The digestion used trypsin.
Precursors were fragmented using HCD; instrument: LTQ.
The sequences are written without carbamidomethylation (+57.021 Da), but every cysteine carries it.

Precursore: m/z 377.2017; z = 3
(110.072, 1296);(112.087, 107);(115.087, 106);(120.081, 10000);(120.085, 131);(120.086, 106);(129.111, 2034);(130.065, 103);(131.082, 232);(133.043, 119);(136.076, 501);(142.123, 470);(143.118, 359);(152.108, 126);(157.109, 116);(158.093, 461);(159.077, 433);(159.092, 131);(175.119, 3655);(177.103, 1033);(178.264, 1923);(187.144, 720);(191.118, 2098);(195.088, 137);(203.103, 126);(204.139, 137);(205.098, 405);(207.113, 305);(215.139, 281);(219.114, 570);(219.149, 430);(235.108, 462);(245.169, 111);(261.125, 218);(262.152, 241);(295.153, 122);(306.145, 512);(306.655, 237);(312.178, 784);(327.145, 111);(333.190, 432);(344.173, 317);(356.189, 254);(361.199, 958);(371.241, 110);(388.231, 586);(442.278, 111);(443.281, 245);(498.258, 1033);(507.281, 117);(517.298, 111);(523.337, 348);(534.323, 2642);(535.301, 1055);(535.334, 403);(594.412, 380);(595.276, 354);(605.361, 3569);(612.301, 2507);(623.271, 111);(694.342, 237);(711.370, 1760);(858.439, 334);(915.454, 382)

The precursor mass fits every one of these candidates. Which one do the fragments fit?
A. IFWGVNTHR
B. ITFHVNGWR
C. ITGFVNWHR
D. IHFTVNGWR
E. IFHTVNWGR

Which one? C, ITGFVNWHR. b and y ions matched to peaks: 3 for A, 4 for B, 10 for C, 2 for D and 1 for E.

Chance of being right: 99%
Ions assigned: H immonium = 110.072, R-NH3 immonium = 112.087, F immonium = 120.081, int(TG-CO) = 131.082, y1-H2O = 157.109, y1-NH3 = 158.093, int(TG) = 159.077, W immonium = 159.092, y1 = 175.119, int(GF-CO) = 177.103, a2 = 187.144, int(GF) = 205.098, b2 = 215.139, y2-NH3 = 295.153, int(TGF) = 306.145, y4^2+ = 306.655, y2 = 312.178, y5^2+ = 356.189, y3 = 498.258, y4-NH3 = 595.276, y4 = 612.301, y5-NH3 = 694.342, y5 = 711.370, y6 = 858.439, y7 = 915.454